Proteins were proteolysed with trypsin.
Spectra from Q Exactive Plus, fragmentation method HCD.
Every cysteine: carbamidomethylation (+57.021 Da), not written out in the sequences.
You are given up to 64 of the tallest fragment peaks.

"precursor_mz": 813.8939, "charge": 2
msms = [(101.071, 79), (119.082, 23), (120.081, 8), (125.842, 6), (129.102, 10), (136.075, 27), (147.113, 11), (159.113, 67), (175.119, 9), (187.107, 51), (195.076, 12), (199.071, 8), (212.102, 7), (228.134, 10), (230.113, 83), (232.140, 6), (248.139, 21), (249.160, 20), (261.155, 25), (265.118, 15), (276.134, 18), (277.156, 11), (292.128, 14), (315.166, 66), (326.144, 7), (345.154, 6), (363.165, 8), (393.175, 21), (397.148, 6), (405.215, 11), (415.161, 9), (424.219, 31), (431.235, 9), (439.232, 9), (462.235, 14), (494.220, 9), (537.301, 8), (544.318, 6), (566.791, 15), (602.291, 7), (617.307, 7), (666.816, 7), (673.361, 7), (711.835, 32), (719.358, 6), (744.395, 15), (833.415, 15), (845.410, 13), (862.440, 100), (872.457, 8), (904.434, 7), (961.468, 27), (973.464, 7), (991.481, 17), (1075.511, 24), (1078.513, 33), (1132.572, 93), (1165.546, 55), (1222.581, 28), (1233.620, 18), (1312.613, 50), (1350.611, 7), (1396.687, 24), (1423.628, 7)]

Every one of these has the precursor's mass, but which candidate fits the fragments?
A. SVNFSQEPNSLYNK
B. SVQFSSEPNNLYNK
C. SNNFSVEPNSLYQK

SVQFSSEPNNLYNK, option B. For the b and y ions, the match counts are 5 for A, 12 for B and 1 for C.

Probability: 0.99
Fragment annotation: 101.071 (Q immonium) | 120.081 (F immonium) | 129.102 (y1-H2O) | 136.075 (Y immonium) | 147.113 (y1) | 159.113 (a2) | 187.107 (b2) | 212.102 (internal PN) | 228.134 (internal VQ) | 248.139 (internal QF-CO) | 249.160 (internal LY-CO) | 261.155 (y2) | 276.134 (internal QF) | 277.156 (internal LY) | 315.166 (b3) | 326.144 (internal PNN) | 345.154 (internal QFS-H2O) | 363.165 (internal QFS) | 424.219 (y3) | 439.232 (internal PNNL) | 462.235 (b4) | 537.301 (y4) | 602.291 (internal PNNLY) | 711.835 (y12-H2O++) | 845.410 (y7-NH3) | 862.440 (y7) | 973.464 (y8-H2O) | 991.481 (y8) | 1078.513 (y9) | 1165.546 (y10) | 1312.613 (y11)